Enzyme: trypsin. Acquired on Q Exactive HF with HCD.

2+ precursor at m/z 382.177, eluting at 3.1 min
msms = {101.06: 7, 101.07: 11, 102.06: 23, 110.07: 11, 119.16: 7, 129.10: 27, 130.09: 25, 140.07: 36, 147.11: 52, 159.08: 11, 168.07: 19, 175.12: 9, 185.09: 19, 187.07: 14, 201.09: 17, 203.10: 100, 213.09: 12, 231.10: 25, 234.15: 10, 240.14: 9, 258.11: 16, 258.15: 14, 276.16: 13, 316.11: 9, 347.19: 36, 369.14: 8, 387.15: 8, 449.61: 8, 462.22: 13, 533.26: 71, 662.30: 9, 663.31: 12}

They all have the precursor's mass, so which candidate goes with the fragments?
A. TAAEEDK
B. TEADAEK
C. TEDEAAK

B fits best. Matches among the b and y ions: 2 for A, 7 for B and 4 for C.

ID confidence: 0.99
Annotated peaks: 102.06 is immonium E; 129.10 is y1-H2O; 130.09 is y1-NH3; 147.11 is y1; 159.08 is int. AD-CO; 187.07 is int. AD; 201.09 is int. EA; 203.10 is a2; 213.09 is b2-H2O; 231.10 is b2; 258.11 is int. ADA; 258.15 is y2-H2O; 276.16 is y2; 316.11 is int. EAD; 347.19 is y3; 387.15 is int. EADA; 462.22 is y4; 533.26 is y5; 662.30 is y6